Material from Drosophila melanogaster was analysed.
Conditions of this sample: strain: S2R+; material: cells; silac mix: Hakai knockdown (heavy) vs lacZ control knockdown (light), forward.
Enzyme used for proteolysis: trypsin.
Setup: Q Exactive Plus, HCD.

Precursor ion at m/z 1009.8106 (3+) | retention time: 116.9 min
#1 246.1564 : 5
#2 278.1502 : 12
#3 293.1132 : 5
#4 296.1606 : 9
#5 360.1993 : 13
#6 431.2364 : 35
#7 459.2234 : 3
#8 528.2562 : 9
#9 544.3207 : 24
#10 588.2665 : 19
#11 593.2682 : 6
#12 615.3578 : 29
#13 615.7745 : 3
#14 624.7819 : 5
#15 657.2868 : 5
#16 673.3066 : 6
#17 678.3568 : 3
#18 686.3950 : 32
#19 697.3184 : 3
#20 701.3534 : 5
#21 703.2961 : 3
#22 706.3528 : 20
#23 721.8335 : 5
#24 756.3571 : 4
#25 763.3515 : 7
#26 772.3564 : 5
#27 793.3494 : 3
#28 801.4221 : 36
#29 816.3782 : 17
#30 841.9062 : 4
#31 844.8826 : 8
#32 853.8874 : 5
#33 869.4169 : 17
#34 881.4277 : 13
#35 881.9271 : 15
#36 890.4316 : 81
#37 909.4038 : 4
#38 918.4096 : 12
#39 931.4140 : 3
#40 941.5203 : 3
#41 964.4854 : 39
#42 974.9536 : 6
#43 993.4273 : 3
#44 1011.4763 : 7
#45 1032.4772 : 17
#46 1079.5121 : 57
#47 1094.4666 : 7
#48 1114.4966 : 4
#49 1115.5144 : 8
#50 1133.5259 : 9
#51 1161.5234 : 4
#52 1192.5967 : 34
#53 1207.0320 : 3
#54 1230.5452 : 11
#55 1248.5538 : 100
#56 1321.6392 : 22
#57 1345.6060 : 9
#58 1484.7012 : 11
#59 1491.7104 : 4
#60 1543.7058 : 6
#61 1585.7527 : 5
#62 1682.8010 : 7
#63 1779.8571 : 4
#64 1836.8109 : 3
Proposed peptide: SPAAEHIYYTDPPTYELDYDAAIANAR
How sure: 99%
Elemental formula: C136H195N33O46
Calculated monoisotopic mass: 3026.3934 Da
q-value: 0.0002
Organism: Drosophila melanogaster
Fragment matches: 246.1564 y2, 360.1993 y3, 431.2364 y4, 544.3207 y5, 615.3578 y6, 686.3950 y7, 801.4221 y8, 964.4854 y9, 1079.5121 y10, 1192.5967 y11, 1321.6392 y12, 1484.7012 y13, 1585.7527 y14, 1682.8010 y15, 841.9062 y15^2, 1779.8571 y16, 890.4316 y16^2, 1161.5234 y20^2, 593.2682 b6, 706.3528 b7, 869.4169 b8, 1032.4772 b9, 1133.5259 b10, 1248.5538 b11, 624.7819 b11^2, 1345.6060 b12, 673.3066 b12^2, 721.8335 b13^2, 1543.7058 b14, 772.3564 b14^2, 853.8874 b15^2, 918.4096 b16^2, 974.9536 b17^2, 1207.0320 b21^2, 881.4277 y16-H2O^2, 1115.5144 b10-H2O, 1230.5452 b11-H2O, 615.7745 b11-H2O^2, 763.3515 b14-H2O^2, 844.8826 b15-H2O^2, 909.4038 b16-H2O^2, 678.3568 a7, 278.1502 PPT-H2O internal, 293.1132 YE internal, 296.1606 PPT internal, 459.2234 PPTY internal, 588.2665 PPTYE internal, 701.3534 PPTYEL internal, 881.9271 y16-H2O^2 isotope